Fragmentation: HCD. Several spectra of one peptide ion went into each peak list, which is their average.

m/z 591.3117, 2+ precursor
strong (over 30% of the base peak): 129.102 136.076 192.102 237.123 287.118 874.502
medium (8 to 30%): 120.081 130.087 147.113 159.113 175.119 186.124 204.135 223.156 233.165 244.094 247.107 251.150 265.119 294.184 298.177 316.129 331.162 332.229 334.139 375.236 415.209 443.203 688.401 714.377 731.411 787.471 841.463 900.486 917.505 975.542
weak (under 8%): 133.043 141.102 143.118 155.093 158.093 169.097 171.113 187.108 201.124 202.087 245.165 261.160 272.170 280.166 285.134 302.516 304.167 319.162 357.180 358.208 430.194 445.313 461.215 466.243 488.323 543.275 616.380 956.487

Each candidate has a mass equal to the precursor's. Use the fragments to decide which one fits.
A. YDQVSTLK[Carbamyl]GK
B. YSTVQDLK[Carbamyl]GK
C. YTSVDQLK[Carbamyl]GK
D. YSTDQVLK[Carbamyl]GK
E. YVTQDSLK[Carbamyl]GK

(C)
Matching b and y ions: 4 for A, 5 for B, 8 for C, 4 for D and 4 for E.

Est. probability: 99%
Fragment matches:
imm(Y)	136.076
a2+	237.123
y1-H2O+	129.102
y2+	204.135
y1+	147.113
b3-H2O+	334.139
y8+	917.505
y6+	731.411
y1-NH3+	130.087
b2+	265.119
b2-H2O+	247.107
y8-NH3+	900.486
y3+	375.236
y2-H2O+	186.124
y6-NH3+	714.377
y2-NH3+	187.108
y4+	488.323
internal DQL	357.180
internal SVDQ	430.194
y3-NH3+	358.208
y5+	616.380